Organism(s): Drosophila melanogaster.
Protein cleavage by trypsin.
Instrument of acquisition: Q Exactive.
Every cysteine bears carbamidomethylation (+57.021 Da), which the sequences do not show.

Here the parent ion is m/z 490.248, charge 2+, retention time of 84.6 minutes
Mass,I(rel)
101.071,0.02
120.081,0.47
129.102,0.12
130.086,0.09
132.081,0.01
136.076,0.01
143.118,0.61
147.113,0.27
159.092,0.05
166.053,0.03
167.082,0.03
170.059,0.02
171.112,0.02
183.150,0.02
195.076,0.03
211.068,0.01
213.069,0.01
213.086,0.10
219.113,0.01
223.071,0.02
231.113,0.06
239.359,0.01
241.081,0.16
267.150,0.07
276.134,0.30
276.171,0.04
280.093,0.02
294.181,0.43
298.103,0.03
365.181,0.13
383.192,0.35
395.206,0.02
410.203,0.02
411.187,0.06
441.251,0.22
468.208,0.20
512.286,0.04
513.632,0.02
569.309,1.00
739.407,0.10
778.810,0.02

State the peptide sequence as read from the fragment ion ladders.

The uncharged mass of the precursor at m/z 490.248 (2+) is 978.481 Da.

y ions, from the C-terminus, starting at water plus a proton (19.018):
y1 147.113: +128.095 = K
y2 294.181: +147.068 = F
y3 441.251: +147.070 = F
y4 512.286: +71.035 = A
y5 569.309: +57.023 = G
y7 739.407: +170.098 = maybe A + V, or G + L/I; order not shown
How far from the last y ion to MH+? 240.08 = a gap, not read here

b series, read from the N-terminus, starting from a proton (1.007):
b 241.081: +240.074 = a gap, not read here
b 298.103: +57.022 = G
b 411.187: +113.084 = L/I
b 468.208: +57.021 = G

Partial sequence: <240.074>GLGAFFK. L is written for L/I.

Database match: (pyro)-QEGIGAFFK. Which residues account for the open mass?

240.074 Da is (pyro)-QE, whose residues add up to 240.075.
Calculated mass 978.481 Da; observed 978.481 Da.

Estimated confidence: confident
Fragment assignments: 147.11 = y1 +K | 294.18 = y2 +F | 441.25 = y3 +F | 512.29 = y4 +A | 569.31 = y5 +G | 739.41 = y7 +GI | 241.08 = b2 +(pyro)-QE | 298.10 = b3 +G | 411.19 = b4 +I | 468.21 = b5 +G | 129.10 = y1-H2O | 130.09 = y1-NH3 | 276.17 = y2-H2O | 223.07 = b2-H2O | 280.09 = b3-H2O | 213.09 = a2 | 383.19 = a4 | 143.12 = int. GI-CO | 171.11 = int. GI | 219.11 = int. AF | 276.13 = int. GAF | 101.07 = imm Q | 120.08 = imm F